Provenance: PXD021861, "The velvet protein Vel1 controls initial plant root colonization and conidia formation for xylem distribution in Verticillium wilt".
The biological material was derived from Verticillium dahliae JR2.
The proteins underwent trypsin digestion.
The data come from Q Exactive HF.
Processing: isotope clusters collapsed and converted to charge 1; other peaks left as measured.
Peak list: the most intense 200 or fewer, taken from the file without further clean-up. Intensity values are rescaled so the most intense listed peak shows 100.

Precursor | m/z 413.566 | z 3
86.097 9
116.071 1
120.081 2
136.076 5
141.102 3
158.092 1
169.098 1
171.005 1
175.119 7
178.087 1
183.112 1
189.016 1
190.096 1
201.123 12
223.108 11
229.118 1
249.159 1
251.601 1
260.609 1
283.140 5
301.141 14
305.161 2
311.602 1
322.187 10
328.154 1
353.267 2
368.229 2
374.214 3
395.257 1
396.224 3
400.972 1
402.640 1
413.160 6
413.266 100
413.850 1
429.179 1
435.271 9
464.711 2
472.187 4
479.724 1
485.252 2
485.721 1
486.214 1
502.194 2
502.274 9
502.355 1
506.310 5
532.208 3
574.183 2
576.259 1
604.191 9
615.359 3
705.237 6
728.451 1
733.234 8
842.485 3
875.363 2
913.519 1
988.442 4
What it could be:
1. DLPANLLQAQR - firm
Mods: none | Calculated monoisotopic mass: 1237.6779 Da | Share of listed intensity explained: 20% | Backbone bonds with an ion: 8 of 10 | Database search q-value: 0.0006 | Neutral mass: 1237.676 Da | Stretches of unproven order: D1-L2, A9-Q10
Peak annotations:
L/I immonium	86.097
y1-NH3	158.092
y1	175.119
a2	201.123
b2	229.118
internal-PAN	283.140
y3	374.214
internal-LPAN	396.224
y4-NH3	485.252
y4	502.274
y5	615.359
y6	728.451
y7	842.485
y8	913.519